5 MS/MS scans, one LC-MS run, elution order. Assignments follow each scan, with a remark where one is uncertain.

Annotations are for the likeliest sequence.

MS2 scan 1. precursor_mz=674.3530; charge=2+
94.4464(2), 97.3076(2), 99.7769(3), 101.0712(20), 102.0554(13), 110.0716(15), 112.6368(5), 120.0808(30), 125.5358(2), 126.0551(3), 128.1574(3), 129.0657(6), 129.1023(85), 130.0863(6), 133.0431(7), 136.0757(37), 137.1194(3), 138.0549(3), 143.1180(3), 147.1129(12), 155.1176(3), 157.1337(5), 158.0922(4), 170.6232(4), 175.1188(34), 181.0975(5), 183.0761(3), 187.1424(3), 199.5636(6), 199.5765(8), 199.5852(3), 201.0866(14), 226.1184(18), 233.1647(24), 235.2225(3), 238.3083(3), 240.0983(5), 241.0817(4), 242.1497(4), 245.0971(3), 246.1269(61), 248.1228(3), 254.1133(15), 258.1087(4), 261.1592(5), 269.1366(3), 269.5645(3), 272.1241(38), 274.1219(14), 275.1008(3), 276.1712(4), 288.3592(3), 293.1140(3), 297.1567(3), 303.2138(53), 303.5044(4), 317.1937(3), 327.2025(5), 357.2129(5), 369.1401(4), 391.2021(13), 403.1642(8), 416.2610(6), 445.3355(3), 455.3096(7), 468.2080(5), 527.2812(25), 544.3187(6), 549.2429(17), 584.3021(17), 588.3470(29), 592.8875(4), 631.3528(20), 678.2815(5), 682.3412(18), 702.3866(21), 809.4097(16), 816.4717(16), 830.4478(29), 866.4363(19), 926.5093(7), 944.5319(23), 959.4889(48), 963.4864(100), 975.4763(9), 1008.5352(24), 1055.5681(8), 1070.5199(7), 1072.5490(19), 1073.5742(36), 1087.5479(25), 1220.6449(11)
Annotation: 959.4889: y9, 175.1188: y1, 120.0808: immonium F, 830.4478: y8, 1087.5479: y10, 233.1647: a2, 702.3866: y7, 101.0712: immonium Q, 631.3528: y6, 102.0554: immonium E, 1070.5199: y10-NH3, 544.3187: y5, 416.2610: y4, 261.1592: b2, 242.1497: internal-VAA, 158.0922: y1-NH3, 317.1937: y3
Leading candidate: FIQEQASQVAAR
Match confidence: very strong
Other candidates: none close
PTMs: none
Formula: C58H94N18O19
Matched intensity: 24%
Protein match: Smg-7 (Suppressor with morphological effect on genitalia protein 7), putative (A0A3Q0KFU4)
Precursor neutral mass: 1346.691 Da
Residues the ladder does not order: F1-I2

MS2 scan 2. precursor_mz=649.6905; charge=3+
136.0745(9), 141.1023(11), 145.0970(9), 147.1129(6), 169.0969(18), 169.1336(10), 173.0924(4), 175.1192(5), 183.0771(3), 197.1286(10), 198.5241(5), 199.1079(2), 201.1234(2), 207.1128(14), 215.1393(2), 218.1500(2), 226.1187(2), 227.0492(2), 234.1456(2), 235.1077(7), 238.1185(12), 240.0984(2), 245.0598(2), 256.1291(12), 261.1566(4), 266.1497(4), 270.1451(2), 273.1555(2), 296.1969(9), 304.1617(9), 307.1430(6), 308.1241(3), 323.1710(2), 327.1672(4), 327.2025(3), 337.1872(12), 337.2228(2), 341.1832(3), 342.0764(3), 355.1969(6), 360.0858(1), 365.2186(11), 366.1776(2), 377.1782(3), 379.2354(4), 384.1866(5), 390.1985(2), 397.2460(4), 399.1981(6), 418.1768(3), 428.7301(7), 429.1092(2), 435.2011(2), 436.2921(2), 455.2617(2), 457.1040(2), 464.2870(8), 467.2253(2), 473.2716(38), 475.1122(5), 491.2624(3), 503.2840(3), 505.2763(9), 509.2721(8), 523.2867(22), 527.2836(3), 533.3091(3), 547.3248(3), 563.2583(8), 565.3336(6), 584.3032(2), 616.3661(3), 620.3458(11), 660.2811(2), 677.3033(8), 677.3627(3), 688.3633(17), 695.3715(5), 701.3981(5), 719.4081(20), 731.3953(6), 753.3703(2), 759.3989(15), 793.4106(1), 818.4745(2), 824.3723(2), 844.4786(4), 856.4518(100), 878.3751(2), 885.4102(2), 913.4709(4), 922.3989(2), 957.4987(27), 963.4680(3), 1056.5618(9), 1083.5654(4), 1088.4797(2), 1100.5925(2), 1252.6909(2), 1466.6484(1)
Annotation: no assignments
Leading candidate: unknown
Precursor neutral mass: 1946.050 Da

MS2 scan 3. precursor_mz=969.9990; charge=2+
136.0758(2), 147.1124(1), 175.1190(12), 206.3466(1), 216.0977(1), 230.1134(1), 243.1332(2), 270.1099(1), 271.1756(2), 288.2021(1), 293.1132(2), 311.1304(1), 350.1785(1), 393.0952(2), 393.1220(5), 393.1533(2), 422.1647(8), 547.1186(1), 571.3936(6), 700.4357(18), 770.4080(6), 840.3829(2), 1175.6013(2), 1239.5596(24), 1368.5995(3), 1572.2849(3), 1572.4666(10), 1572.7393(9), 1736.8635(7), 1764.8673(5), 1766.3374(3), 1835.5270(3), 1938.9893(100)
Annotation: no assignments
Leading candidate: unassigned
Precursor neutral mass: 1937.983 Da

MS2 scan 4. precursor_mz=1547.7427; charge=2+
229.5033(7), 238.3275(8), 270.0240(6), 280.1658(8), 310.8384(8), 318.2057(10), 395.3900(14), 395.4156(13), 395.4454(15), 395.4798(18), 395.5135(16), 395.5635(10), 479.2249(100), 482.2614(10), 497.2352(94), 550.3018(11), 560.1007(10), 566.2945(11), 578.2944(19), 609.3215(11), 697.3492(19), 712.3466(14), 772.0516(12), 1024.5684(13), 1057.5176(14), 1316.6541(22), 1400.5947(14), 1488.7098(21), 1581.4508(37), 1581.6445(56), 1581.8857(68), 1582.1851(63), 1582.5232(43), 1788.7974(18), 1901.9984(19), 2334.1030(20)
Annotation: 497.2352: b5-NH3, 1316.6541: y11, 1488.7098: y13, 697.3492: b7-NH3, 712.3466: y6, 1057.5176: y9, 482.2614: y4
Leading candidate: QIGNTVTPTVTFTMDGDKMTMLTESTFK
Match confidence: weak
Other candidates: none close
Precursor neutral mass: 3093.471 Da

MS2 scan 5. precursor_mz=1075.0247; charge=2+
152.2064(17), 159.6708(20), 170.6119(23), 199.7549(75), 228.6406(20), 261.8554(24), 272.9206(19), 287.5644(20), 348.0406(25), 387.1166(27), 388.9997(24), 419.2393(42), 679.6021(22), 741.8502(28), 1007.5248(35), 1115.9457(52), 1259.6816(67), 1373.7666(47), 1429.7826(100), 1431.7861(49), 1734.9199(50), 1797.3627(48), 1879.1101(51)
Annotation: 1429.7826: y12, 1259.6816: y10, 419.2393: y3, 387.1166: b4-H2O
Leading candidate: SDDSSDIGIVVIDDWIPFR
Match confidence: weak
Other candidates: none close
Precursor neutral mass: 2148.035 Da

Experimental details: The analysed material came from Schistosoma mansoni. Sample conditions: material: esophageal fragment; time: adult, 45 days after mouse infection. The protease used was trypsin.